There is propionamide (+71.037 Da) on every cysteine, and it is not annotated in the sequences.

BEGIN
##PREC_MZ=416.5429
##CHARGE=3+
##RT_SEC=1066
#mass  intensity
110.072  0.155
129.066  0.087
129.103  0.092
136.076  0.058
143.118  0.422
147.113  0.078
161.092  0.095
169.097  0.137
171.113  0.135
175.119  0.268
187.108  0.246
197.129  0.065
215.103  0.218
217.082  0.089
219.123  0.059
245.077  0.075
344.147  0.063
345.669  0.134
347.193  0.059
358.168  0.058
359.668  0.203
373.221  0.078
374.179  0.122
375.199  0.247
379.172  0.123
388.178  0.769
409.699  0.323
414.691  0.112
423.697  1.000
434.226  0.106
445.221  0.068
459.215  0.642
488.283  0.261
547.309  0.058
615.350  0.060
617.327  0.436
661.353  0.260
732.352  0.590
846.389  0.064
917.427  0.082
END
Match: AGTHDVHGAALGAA (confidence 0.85)
Chemical formula: C52H82N18O18 | Intensity explained: 53% | Cleavages seen: 6 of 13 | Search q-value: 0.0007 | Observed mass: 1246.607 Da | Specificity: one end was not made by the enzyme | Residues the ladder does not order: A1-G2, T3-H7, L11-G12
Interpreted peaks: {"110.072": "immonium H", "129.066": "b2", "143.118": "int LG-CO", "161.092": "y2", "171.113": "int LG", "187.108": "int DV-CO", "215.103": "int DV", "359.668": "b7^2", "379.172": "b8-H2O^2", "388.178": "b8^2", "414.691": "b9-H2O^2", "423.697": "b9^2", "459.215": "b10^2", "846.389": "b9", "917.427": "b10"}

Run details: The peptides result from digestion with trypsin. The mass spectrometer was Q Exactive.